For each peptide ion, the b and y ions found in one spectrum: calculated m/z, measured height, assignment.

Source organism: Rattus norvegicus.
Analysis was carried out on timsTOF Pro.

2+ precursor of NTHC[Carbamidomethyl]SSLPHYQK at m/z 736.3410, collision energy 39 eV
275.171 816 <y2+>;
513.187 416 <b4+>;
600.219 566 <b5+>;
672.346 999 <y5+>;
687.252 433 <b6+>;
785.430 624 <y6+>;
800.336 441 <b7+>;
897.388 533 <b8+>;
959.495 341 <y8+>;
1034.447 433 <b9+>;
1119.525 416 <y9+>

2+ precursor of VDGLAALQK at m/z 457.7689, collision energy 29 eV
215.103 350 <b2+>;
272.124 350 <b3+>;
388.255 396 <y3+>;
459.293 41 <y4+>;
530.330 198 <y5+>;
643.414 258 <y6+>;
700.435 999 <y7+>;
815.462 483 <y8+>

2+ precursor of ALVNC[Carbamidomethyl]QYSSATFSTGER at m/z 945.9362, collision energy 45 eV
284.197 504 <b3+>;
361.183 673 <y3+>;
398.240 366 <b4+>;
462.231 752 <y4+>;
549.263 999 <y5+>;
558.270 890 <b5+>;
686.329 742 <b6+>;
696.331 228 <y6+>;
797.379 554 <y7+>;
849.392 673 <b7+>;
868.416 831 <y8+>;
955.448 781 <y9+>;
1042.480 504 <y10+>;
1195.541 247 <b11+>;
1205.543 504 <y11+>;
1333.602 544 <y12+>;
1342.610 594 <b12+>;
1493.633 208 <y13+>

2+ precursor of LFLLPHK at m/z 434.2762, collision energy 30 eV
261.160 663 <b2+>;
284.172 559 <y2+>;
374.244 246 <b3+>;
381.224 686 <y3+>;
494.309 589 <y4+>;
607.393 507 <y5+>;
754.461 999 <y6+>

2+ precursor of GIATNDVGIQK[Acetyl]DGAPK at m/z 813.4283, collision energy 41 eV
244.166 999 <y2+>;
315.203 419 <y3+>;
343.198 347 <b4+>;
372.224 383 <y4+>;
457.241 243 <b5+>;
487.251 212 <y5+>;
572.267 321 <b6+>;
657.357 264 <y6+>;
671.336 228 <b7+>;
728.357 259 <b8+>;
785.415 191 <y7+>;
841.441 461 <b9+>;
898.499 368 <y8+>;
955.521 756 <y9+>;
969.500 321 <b10+>;
1054.589 331 <y10+>;
1169.616 207 <y11+>;
1283.659 145 <y12+>;
1384.707 104 <y13+>

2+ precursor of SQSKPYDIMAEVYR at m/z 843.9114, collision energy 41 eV
216.098 999 <b2+>;
303.130 429 <b3+>;
437.251 421 <y3+>;
528.278 609 <b5+>;
566.293 609 <y4+>;
637.330 663 <y5+>;
768.371 375 <y6+>;
806.368 117 <b7+>;
881.455 523 <y7+>;
919.452 507 <b8+>;
996.482 289 <y8+>;
1256.598 796 <y10+>;
1384.693 523 <y11+>